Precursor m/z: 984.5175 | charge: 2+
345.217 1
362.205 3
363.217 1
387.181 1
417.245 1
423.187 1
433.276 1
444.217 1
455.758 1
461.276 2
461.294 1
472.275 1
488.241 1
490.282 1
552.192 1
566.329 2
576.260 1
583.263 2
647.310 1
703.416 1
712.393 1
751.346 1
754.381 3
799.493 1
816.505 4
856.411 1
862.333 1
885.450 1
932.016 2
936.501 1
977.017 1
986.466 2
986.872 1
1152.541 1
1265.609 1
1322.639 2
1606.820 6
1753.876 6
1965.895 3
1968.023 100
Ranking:
1. TLFVK(+57.02)GLSEDTTEETLK (40%)
Ions assigned:
362.205 b3
461.276 b4
472.275 y4-H2O
490.282 y4
703.416 b6
754.381 y13 2+
816.505 b7
1152.541 y10
1265.609 y11
1322.639 y12
1606.820 y14
1753.876 y15
1968.023 p

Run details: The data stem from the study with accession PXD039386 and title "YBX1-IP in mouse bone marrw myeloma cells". Species: Mus musculus. Sample details: material: bone marrow myeloma cells; treatment: immunoprecipitation with anti-YBX1 antibody; extract: YBX1 immunoprecipitate, in-gel trypsin digest. The digestion used trypsin. Fragmentation: CID; instrument: Q Exactive HF.